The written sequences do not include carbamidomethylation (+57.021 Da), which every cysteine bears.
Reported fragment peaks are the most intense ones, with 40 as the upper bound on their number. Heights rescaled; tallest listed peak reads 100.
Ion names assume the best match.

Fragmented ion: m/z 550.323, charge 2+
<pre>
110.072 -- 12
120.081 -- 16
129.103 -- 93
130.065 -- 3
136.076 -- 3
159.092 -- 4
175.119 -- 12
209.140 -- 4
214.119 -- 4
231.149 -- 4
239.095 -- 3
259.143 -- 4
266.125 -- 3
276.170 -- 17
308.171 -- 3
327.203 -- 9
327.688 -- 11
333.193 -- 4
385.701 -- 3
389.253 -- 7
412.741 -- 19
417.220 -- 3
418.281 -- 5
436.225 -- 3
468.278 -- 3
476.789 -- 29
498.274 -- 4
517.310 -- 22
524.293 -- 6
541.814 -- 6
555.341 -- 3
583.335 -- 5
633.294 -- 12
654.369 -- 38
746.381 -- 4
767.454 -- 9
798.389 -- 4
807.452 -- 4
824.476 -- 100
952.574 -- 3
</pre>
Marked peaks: 175.119 [y1 +R], 389.253 [y3 +IT], 517.310 [y4 +Q], 654.369 [y5 +H], 327.688 [y5 2+], 767.454 [y6 +L], 952.574 [y8 +KG], 476.789 [y8 2+], 276.170 [b2 +FK], 333.193 [b3 +G], 583.335 [b5 +LH], 824.476 [b7 +QI], 412.741 [b7 2+], 468.278 [y8-NH3 2+], 259.143 [b2-NH3], 807.452 [b7-NH3], 555.341 [a5], 541.814 [precursor-NH3 2+], 266.125 [HQ internal], 308.171 [GLH internal], 110.072 [immonium H], 120.081 [immonium F]
Proposed peptide: FKGLHQITR
P(correct): 0.99
Mods: none
Chemical formula: C50H82N16O12
Calculated monoisotopic mass: 1098.6298 Da
Share of listed intensity explained: 66%
Bonds covered: 8 of 8
From protein: DNA/RNA-binding protein ALBA1 (ALBA1, Q8IAX8)
Species: Plasmodium falciparum
Order taken from the database: none

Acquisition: The sample is from Plasmodium falciparum 3D7. Sample conditions: strain: 3D7; material: gametocytes; extract: acid-extracted histones, in-gel digest. The proteins underwent trypsin digestion. Acquisition was done on Q Exactive Plus.